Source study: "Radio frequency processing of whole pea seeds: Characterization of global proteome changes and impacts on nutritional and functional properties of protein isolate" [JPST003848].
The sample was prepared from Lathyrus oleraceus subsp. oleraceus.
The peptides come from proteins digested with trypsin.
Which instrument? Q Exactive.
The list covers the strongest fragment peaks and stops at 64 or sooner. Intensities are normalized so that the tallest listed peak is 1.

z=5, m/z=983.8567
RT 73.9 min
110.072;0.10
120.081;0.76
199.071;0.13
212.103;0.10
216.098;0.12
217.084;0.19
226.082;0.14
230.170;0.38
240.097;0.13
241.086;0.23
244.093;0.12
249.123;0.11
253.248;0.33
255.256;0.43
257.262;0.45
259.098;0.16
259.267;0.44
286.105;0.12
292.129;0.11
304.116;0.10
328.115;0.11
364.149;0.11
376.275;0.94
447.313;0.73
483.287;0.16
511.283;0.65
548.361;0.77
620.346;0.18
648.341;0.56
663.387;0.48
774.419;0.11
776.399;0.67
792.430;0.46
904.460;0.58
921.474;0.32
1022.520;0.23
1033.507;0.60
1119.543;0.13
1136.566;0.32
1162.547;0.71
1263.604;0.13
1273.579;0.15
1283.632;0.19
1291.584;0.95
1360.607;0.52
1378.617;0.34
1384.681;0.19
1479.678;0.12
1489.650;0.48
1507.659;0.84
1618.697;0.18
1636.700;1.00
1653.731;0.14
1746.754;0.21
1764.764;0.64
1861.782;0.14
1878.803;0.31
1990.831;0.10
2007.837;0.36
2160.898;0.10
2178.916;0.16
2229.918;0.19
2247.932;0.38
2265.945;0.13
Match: [TMT6plex]-SGHHQQEEESEEQNEGNSVLSGFSSEFLAQTFNTEEDTAK[TMT6plex] (confidence 99%)
Mods: a TMT 6/10/11-plex tag on the N-terminus and a TMT 6/10/11-plex tag on K40
Elemental formula: C201[13C]8H314N54[15N]2O81
Precursor error: +1.8 ppm
Share of listed intensity explained: 86%
Residues the ladder does not order: S1-H3, G16-N17, V19-Q30
Fragment matches: immonium H = 110.072 | immonium F = 120.081 | internal ES-H2O = 199.071 | internal NT = 216.098 | internal ES = 217.084 | internal NE-H2O = 226.082 | intact tag = 230.170 | internal NE = 244.093 | internal TF = 249.123 | internal SSE-H2O = 286.105 | internal SGF = 292.129 | internal SSE = 304.116 | internal SEF = 364.149 | y1 = 376.275 | y2 = 447.313 | a3 = 483.287 | b3 = 511.283 | y3 = 548.361 | a4 = 620.346 | b4 = 648.341 | y4 = 663.387 | y5-H2O = 774.419 | b5 = 776.399 | y5 = 792.430 | b6 = 904.460 | y6 = 921.474 | y7 = 1022.520 | b7 = 1033.507 | y8-NH3 = 1119.543 | y8 = 1136.566 | b8 = 1162.547 | b9-H2O = 1273.579 | y9 = 1283.632 | b9 = 1291.584 | b10-H2O = 1360.607 | b10 = 1378.617 | y10 = 1384.681 | b11-H2O = 1489.650 | b11 = 1507.659 | b12-H2O = 1618.697 | b12 = 1636.700 | b13-H2O = 1746.754 | b13 = 1764.764 | b14-NH3 = 1861.782 | b14 = 1878.803 | b15-NH3 = 1990.831 | b15 = 2007.837 | b17-H2O = 2160.898 | b17 = 2178.916 | b18-H2O = 2247.932 | b18 = 2265.945